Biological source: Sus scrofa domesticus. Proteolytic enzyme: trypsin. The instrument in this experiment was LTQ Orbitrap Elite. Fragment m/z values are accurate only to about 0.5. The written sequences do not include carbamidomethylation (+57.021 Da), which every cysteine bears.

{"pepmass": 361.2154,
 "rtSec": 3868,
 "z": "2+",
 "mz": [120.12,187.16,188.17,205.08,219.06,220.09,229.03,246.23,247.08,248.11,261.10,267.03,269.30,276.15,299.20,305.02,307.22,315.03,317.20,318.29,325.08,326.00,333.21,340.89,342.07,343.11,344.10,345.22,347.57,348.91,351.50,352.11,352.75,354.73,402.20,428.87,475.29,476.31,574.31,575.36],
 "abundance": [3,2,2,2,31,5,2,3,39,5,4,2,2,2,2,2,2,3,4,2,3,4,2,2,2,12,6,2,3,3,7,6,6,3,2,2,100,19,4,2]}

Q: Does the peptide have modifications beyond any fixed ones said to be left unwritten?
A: The answer is no.

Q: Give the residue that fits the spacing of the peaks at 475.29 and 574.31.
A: The distance between the peaks is 99.02, which fits the residue mass of valine (V), 99.07.

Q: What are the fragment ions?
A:
mz,ion
261.10,y3 +GGK
475.29,y5 +IT
574.31,y6 +V
247.08,b2 +FV
343.11,b3-NH3
219.06,a2
476.31,y5 M+1

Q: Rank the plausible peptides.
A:
  FVITGGK (0.95)

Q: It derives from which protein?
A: Collagen alpha-3(VI) chain (COL6A3, A0A8D0XST9), residues 1747 to 1753; number of other genes with the same peptide: 96.